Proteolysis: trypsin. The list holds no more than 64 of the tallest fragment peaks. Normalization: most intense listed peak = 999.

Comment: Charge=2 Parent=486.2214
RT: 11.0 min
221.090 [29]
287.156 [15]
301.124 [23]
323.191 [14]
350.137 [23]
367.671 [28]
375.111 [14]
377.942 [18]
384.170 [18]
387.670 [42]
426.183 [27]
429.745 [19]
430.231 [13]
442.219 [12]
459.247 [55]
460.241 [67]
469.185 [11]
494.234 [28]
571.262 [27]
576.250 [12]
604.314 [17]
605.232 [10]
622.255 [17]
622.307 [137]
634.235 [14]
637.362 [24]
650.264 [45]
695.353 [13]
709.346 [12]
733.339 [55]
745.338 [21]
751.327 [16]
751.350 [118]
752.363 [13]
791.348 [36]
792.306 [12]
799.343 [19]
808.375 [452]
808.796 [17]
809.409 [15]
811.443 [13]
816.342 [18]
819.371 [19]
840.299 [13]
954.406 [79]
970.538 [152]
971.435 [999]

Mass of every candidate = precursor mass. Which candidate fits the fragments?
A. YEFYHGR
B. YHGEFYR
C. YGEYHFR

The peptide is YGEYHFR (C). A count of matched b and y ions gives 1 for A, 2 for B and 7 for C.

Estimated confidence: very high
Fragment matches: 459.247 y3 | 622.307 y4 | 751.350 y5 | 808.375 y6 | 221.090 b2 | 350.137 b3 | 650.264 b5 | 442.219 y3-17 | 733.339 y5-18 | 367.671 y5-17^2 | 791.348 y6-17 | 971.435 prec